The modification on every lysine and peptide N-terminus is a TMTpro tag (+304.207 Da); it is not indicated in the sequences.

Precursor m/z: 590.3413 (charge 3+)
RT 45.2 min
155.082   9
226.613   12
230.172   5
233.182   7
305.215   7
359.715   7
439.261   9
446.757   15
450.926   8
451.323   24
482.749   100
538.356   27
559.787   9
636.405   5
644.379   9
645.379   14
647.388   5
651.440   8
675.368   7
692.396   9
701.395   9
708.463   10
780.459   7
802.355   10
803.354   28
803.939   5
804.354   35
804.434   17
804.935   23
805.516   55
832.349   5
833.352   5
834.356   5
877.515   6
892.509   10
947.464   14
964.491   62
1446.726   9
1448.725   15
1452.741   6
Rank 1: RQEMDPGLSK
Confidence in the match: 0.90
Close rivals: -
Calculated mass: 1767.9798 Da
Error: +12.5 ppm
Bonds covered: 6 of 9
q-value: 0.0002
Source protein: Sorbin and SH3 domain-containing protein 2 (Sorbs2, Q3UTJ2)
Protein positions: 766-775
Protein's organism: Mus musculus
Observed mass: 1768.002 Da
Order taken from the database: R1-E3, M4-D5
Matched peaks:
155.082 → int(PG)
305.215 → tag ion
359.715 → b3²⁺
451.323 → y1
482.749 → b5²⁺
538.356 → y2
559.787 → b7²⁺
651.440 → y3
701.395 → b3-NH3
708.463 → y4
805.516 → y5
947.464 → b5-NH3
964.491 → b5

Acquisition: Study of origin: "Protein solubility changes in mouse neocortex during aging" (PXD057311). Sample organism: Mus musculus. Neocortex tissue fractions run on short gels, in-gel trypsin digestion, TMT 18-plex labelling, pooling, basic pH reverse phase fractionation, nano C18 LC-MS/MS (90 min gradient) in data-dependent HCD mode on an Orbitrap. Recorded for this sample: run type: fraction series; material: neocortex; fraction: basic pH fraction 64. The protease used was trypsin. Note that the data were acquired on Orbitrap Exploris 480 with HCD fragmentation.